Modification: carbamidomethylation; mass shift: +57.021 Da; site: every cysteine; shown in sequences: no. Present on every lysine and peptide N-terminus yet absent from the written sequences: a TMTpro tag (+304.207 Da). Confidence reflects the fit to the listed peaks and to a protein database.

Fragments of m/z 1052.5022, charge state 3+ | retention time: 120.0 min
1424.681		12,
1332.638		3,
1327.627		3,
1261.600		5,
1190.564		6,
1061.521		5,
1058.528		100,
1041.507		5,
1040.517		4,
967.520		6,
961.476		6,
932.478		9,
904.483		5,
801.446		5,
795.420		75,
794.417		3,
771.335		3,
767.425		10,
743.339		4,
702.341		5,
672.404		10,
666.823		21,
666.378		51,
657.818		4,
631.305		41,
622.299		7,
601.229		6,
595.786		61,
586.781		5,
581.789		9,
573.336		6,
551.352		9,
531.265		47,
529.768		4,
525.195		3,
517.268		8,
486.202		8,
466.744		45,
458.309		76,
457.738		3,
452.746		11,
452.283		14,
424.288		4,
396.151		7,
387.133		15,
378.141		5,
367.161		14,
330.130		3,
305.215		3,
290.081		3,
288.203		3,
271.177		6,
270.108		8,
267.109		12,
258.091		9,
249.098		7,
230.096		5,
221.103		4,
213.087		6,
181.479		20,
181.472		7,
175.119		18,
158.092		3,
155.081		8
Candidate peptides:
  FVDEHEEAAAAAGEPGPDPCEVDGLLR - 99%
Chemical formula: C129[13C]7H208N34[15N]2O48S
Calculated monoisotopic mass: 3154.4838 Da
Error: +0.3 ppm
Share of listed intensity explained: 91%
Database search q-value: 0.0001
Explained peaks:
y1: 175.119
y2: 288.203
y4: 458.309
y5: 573.336
y6: 672.404
y7: 801.446
y8: 961.476
y9: 1058.528
y9++: 529.768
y12: 1327.627
y13: 1424.681
b1: 452.283
b2: 551.352
b3: 666.378
b4: 795.420
b5: 932.478
b5++: 466.744
b6: 1061.521
b6++: 531.265
b7: 1190.564
b7++: 595.786
b8: 1261.600
b8++: 631.305
b9: 1332.638
b9++: 666.823
b10++: 702.341
y1-NH3: 158.092
y2-NH3: 271.177
y9-H2O: 1040.517
y9-NH3: 1041.507
b5-H2O++: 457.738
b7-H2O++: 586.781
b8-H2O++: 622.299
b9-H2O++: 657.818
a1: 424.288
a4: 767.425
a5: 904.483
internal PG: 155.081
internal PD: 213.087
internal PC-CO: 230.096
internal EH-H2O: 249.098
internal PC: 258.091
internal EH: 267.109
internal GPD: 270.108
internal CE: 290.081
internal EEA: 330.130
internal PGPD: 367.161
internal EHE-H2O: 378.141
internal PCE: 387.133
internal EHE: 396.151
internal PCEV: 486.202
internal EHEE: 525.195
internal PCEVD: 601.229
tag ion: 305.215

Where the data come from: The study's record names Homo sapiens and Mus musculus. Sample details: run type: fraction series; material: hippocampus; tmt channels: wild type and Crbn knockout mice (4 each); fraction: 7. Proteins were subjected to digestion with trypsin. Acquired on Orbitrap Eclipse with HCD.